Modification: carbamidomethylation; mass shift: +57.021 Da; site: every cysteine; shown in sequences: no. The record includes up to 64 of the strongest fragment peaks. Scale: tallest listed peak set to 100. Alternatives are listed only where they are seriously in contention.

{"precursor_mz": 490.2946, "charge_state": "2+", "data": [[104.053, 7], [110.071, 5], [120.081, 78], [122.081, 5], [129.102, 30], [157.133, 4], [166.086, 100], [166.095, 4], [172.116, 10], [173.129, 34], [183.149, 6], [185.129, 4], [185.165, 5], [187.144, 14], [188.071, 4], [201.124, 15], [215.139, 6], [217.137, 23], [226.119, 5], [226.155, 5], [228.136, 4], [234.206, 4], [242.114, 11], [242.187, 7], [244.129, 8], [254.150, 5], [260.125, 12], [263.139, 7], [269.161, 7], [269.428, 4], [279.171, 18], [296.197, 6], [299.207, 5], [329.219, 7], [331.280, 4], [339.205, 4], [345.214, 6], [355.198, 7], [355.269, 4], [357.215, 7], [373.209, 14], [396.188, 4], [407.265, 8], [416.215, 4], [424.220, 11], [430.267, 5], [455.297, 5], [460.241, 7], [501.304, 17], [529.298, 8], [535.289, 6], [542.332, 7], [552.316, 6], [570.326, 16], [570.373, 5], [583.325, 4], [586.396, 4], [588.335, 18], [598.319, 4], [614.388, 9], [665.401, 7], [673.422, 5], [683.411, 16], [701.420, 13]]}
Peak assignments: F immonium (120.081), y1 (166.086), int STA-18 (242.114), b2 (242.187), int STA (260.125), y2 (279.171), b3 (329.219), int STAI (373.209), b4 (430.267), b5 (501.304), a6 (586.396), b6 (614.388), a7 (673.422), b7-18 (683.411), b7 (701.420)
Top hit: IKSTAISLF
Match probability: 99%
Other contenders: none found
Modifications: none
Calculated monoisotopic mass: 978.5750 Da
Mass error: -0.3 ppm
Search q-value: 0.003
Taxon: Caenorhabditis elegans
Measured neutral mass: 978.575 Da
Specificity: one end was not made by the enzyme

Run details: Source organism: Caenorhabditis elegans. Sample conditions: strain: syp-4::ha(ie29); gfp::cosa-1(meIs8); genotype: HA-tagged SYP-4, GFP-tagged COSA-1; material: meiotic nuclei from germline; time: young adult (48 hours after L1); medium: peptone-enriched nematode growth medium with E. coli OP50; treatment: bait: anti-HA antibody (SYP-4::HA); extract: anti-HA immunoprecipitation, in-gel digestion. The protein sample was treated with chymotrypsin for digestion.